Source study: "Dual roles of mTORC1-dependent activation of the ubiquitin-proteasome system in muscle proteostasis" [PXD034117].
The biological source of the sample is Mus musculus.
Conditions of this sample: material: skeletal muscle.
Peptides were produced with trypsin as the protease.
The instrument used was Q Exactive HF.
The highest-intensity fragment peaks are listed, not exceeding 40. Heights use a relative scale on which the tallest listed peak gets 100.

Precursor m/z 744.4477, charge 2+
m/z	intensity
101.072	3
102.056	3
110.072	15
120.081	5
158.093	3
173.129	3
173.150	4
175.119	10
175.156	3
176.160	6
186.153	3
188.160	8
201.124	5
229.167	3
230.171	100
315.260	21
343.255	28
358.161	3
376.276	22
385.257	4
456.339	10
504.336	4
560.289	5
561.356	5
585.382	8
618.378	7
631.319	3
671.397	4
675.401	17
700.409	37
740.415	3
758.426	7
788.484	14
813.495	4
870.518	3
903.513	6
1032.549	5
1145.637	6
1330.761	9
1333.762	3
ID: [+229.1629]-ILEDIGGGQK[+229.1629]
Reliability: 99%
Next best: none found
PTMs: a TMT 6/10/11-plex tag on the N-terminus and a TMT 6/10/11-plex tag on K10
Precursor error: +3.2 ppm
Cleavages seen: 9 of 9
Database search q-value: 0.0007
Source protein: Plastin-2 (Lcp1, Q61233)
Protein positions: 506-515
Organism: Mus musculus
Order not fixed by the main ion series: none
Assignments: 376.276 [y1]; 504.336 [y2]; 561.356 [y3]; 618.378 [y4]; 675.401 [y5]; 788.484 [y6]; 903.513 [y7]; 1032.549 [y8]; 1145.637 [y9]; 343.255 [b1]; 456.339 [b2]; 585.382 [b3]; 700.409 [b4]; 813.495 [b5]; 870.518 [b6]; 315.260 [a1]; 358.161 [internal LED]; 101.072 [Imm-Q]; 102.056 [Imm-E]; 230.171 [intact tag]